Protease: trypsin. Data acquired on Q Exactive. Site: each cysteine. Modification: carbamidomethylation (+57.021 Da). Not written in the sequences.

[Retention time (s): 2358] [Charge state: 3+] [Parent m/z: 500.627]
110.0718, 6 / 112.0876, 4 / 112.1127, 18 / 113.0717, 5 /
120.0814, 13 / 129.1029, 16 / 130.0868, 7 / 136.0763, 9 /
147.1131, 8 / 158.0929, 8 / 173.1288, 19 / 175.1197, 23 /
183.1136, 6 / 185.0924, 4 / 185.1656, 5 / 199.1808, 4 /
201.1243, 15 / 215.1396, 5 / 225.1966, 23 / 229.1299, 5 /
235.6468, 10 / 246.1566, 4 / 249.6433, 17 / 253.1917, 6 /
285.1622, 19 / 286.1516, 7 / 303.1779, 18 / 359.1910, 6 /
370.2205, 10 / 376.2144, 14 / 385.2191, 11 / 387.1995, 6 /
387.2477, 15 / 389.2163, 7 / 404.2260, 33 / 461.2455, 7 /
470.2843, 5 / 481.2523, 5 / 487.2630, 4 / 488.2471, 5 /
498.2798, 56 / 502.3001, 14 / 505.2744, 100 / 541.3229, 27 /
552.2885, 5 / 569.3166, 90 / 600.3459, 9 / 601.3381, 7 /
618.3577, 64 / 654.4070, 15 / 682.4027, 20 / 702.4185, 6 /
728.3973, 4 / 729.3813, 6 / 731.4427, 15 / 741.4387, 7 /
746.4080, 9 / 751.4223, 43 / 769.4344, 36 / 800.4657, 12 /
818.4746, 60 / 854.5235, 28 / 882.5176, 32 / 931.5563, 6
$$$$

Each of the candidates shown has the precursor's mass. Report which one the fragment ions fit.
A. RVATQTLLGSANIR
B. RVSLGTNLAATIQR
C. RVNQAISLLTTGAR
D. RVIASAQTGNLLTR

RVNQAISLLTTGAR (C). The number of matched b and y ions is 1 for A, 3 for B, 18 for C and 1 for D.

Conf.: 0.99
Ions assigned: 175.1197 -> y1, 246.1566 -> y2, 303.1779 -> y3, 404.2260 -> y4, 505.2744 -> y5, 618.3577 -> y6, 731.4427 -> y7, 818.4746 -> y8, 931.5563 -> y9, 370.2205 -> b3, 498.2798 -> b4, 249.6433 -> b4++, 569.3166 -> b5, 285.1622 -> b5++, 682.4027 -> b6, 769.4344 -> b7, 385.2191 -> b7++, 882.5176 -> b8, 158.0929 -> y1-NH3, 229.1299 -> y2-NH3, 286.1516 -> y3-NH3, 387.1995 -> y4-NH3, 487.2630 -> y5-H2O, 488.2471 -> y5-NH3, 600.3459 -> y6-H2O, 800.4657 -> y8-H2O, 481.2523 -> b4-NH3, 552.2885 -> b5-NH3, 751.4223 -> b7-H2O, 376.2144 -> b7-H2O++, 470.2843 -> a4, 541.3229 -> a5, 654.4070 -> a6, 741.4387 -> a7, 854.5235 -> a8, 173.1288 -> internal IS-CO, 183.1136 -> internal IS-H2O, 201.1243 -> internal IS, 215.1396 -> internal LT, 112.0876 -> imm R-NH3